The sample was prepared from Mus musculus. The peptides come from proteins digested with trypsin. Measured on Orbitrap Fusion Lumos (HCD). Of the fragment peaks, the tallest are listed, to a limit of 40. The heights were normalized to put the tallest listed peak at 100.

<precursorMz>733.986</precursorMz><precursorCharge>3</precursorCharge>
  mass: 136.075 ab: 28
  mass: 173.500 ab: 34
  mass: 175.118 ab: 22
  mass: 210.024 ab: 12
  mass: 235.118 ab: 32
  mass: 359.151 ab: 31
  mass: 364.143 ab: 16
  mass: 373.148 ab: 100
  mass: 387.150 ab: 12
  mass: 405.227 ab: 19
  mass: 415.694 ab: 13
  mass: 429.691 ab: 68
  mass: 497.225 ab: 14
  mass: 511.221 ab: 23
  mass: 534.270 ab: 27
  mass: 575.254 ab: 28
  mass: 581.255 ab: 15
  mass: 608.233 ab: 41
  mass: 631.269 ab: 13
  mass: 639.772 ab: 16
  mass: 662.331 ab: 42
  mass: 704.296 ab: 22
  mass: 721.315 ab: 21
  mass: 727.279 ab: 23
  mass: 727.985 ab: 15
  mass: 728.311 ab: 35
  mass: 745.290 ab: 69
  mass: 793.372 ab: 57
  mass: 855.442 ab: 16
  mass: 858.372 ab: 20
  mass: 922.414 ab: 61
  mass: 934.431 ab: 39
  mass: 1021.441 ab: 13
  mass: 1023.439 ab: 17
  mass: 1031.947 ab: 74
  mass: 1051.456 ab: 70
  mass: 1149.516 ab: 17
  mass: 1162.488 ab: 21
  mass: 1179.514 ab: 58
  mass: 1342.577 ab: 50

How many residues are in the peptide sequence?
17 residues in total.

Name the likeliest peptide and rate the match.
* HPEEDHLYQEEMQEMVR, 99%

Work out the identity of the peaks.
136.075 is immonium Y, 175.118 is y1, 235.118 is b2, 364.143 is b6-H2O²⁺, 373.148 is b6²⁺, 387.150 is QEE internal, 405.227 is y3, 429.691 is b7²⁺, 511.221 is b8²⁺, 534.270 is y4, 575.254 is b9²⁺, 581.255 is y9-H2O²⁺, 608.233 is b5, 631.269 is b10-NH3²⁺, 639.772 is b10²⁺, 662.331 is y5, 704.296 is b11²⁺, 721.315 is PEEDHL internal, 727.279 is b6-H2O, 727.985 is p-H2O³⁺, 728.311 is p-NH3³⁺, 745.290 is b6, 793.372 is y6, 858.372 is b7, 922.414 is y7, 1021.441 is b8, 1023.439 is y16-NH3²⁺, 1031.947 is y16²⁺, 1051.456 is y8, 1162.488 is y9-NH3, 1179.514 is y9, 1342.577 is y10

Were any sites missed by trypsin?
It has none.